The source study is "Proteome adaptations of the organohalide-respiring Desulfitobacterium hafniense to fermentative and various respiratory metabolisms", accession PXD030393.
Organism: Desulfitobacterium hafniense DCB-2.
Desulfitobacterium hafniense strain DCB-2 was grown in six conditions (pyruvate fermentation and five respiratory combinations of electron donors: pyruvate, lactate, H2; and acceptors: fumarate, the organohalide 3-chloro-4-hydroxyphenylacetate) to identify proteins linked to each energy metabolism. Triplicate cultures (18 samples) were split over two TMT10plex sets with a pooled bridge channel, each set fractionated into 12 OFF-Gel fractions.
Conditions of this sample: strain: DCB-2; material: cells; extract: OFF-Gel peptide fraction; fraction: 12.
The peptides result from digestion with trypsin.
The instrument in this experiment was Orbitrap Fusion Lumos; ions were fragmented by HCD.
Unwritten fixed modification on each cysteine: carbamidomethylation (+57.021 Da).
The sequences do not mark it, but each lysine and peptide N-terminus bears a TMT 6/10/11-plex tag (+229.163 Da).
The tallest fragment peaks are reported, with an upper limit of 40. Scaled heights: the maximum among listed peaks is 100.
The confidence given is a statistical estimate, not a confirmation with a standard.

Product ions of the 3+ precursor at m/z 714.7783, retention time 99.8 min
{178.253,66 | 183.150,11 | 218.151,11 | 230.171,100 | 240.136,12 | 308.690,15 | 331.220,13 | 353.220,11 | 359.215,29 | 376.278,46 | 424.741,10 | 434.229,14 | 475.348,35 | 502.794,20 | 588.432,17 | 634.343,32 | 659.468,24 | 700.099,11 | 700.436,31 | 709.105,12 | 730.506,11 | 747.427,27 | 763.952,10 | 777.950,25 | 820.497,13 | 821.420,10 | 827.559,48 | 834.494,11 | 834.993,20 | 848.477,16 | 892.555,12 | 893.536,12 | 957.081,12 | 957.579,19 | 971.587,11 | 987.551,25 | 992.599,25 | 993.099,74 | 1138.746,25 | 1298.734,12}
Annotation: 230.171 = whole tag; 240.136 = internal PAA; 331.220 = a1+; 353.220 = internal PAAL; 359.215 = b1+; 376.278 = y1+; 475.348 = y2+; 502.794 = b6++; 588.432 = y3+; 634.343 = b3+; 659.468 = y4+; 709.105 = p-NH3+++; 730.506 = y5+; 747.427 = b4+; 777.950 = b12++; 827.559 = y6+; 834.494 = b13++; 834.993 = b13++ isotope; 848.477 = b5+; 892.555 = y14++; 987.551 = b6-NH3+; 1138.746 = y9+; 1298.734 = b9-NH3+
Peptide candidates:
* EFQLTRPLTPAALVK | 0.99
Mods: only the fixed ones; Calculated mass: 2141.2978 Da; Precursor error: +7.1 ppm; Intensity explained: 62%; Bond coverage: 11 of 14; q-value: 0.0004; Protein match: Transposase (Dhaf_4186, B8FTV1); Protein positions: 97-111; Species: Desulfitobacterium hafniense; Observed mass: 2141.313 Da